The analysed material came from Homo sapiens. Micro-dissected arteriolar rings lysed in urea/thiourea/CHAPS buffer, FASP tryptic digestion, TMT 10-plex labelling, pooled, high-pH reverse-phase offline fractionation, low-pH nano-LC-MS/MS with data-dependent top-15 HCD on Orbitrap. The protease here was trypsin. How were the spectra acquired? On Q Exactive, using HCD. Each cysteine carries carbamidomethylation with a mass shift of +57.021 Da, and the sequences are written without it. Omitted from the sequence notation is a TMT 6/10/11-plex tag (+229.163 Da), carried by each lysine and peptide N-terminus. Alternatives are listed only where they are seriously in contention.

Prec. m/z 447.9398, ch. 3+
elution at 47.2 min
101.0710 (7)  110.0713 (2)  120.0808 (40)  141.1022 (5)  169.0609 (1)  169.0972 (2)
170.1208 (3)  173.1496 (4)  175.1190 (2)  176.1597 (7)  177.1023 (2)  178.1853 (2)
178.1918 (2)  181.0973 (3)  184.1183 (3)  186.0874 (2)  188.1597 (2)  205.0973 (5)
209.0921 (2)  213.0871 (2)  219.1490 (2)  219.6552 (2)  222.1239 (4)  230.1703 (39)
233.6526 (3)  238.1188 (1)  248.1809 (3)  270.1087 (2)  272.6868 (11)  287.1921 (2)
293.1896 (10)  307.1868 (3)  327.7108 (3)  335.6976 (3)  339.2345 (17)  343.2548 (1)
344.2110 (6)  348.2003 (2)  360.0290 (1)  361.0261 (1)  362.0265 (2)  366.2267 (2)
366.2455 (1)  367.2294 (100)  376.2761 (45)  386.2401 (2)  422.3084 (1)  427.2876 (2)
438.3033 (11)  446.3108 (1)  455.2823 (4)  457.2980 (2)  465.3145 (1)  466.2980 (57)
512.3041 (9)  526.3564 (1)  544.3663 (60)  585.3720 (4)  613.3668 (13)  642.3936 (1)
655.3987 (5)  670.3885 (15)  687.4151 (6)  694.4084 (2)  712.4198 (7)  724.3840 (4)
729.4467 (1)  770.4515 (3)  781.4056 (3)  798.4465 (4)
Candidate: HVFGQPAK
ID confidence: 95%
Close rivals: none
Mods: only the fixed ones | Monoisotopic mass: 1340.7971 Da | Precursor error: +0.4 ppm | Cleavages seen: 6 of 7 | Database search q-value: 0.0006 | Protein match: Coronin-1A (CORO1A, P31146) | Residues: 13-20 | Protein's organism: Homo sapiens
Identified fragments: 376.2761 y1, 544.3663 y3, 272.6868 y3^2, 729.4467 y5, 367.2294 b1, 184.1183 b1^2, 466.2980 b2, 233.6526 b2^2, 613.3668 b3, 307.1868 b3^2, 670.3885 b4, 335.6976 b4^2, 798.4465 b5, 526.3564 y3-H2O, 655.3987 y4-NH3, 712.4198 y5-NH3, 339.2345 a1, 438.3033 a2, 585.3720 a3, 642.3936 a4, 770.4515 a5, 141.1022 int PA-CO, 169.0972 int PA, 177.1023 int FG-CO, 186.0874 int GQ, 205.0973 int FG, 101.0710 Imm-Q, 110.0713 Imm-H, 120.0808 Imm-F, 230.1703 intact tag